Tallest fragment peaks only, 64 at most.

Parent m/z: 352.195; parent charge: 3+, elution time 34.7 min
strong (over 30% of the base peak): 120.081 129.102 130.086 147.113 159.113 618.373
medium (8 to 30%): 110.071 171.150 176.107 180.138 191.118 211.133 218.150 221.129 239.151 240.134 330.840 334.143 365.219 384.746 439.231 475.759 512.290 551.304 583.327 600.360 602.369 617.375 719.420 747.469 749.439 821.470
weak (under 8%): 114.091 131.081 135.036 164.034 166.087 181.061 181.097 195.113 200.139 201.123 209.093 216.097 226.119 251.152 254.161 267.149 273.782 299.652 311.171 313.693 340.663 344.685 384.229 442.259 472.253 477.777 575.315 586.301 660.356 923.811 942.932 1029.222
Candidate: SQQKAFFAK
How sure: 0.99
Lower-ranked matches: none
Mods: none; Molecular formula: C49H75N13O13; Share of listed intensity explained: 40%; Protein's organism: Homo sapiens; Residues whose order the peaks leave open: S1-Q2, Q3-K4
Identified fragments:
m/z 120.081: imm. F
m/z 129.102: y1-H2O
m/z 147.113: y1
m/z 130.086: y1-NH3
m/z 218.150: y2
m/z 365.219: y3
m/z 475.759: y8-NH3^2+
m/z 583.327: y5
m/z 512.290: y4
m/z 216.097: b2
m/z 472.253: b4
m/z 200.139: y2-H2O
m/z 201.123: y2-NH3

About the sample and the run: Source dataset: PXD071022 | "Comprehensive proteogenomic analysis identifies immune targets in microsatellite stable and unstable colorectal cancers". The origin of the sample is Homo sapiens. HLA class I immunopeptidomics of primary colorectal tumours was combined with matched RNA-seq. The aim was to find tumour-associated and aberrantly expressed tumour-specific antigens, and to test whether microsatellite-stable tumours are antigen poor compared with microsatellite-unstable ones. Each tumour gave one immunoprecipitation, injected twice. The sample: material: primary tumor tissue (colon); clinical group: gastrointestinal stromal tumor; extract: HLA class I peptides (W6/32 immunoprecipitation). No enzymatic digestion preceded the measurement of these peptides. Instrument for these spectra: Orbitrap Ascend.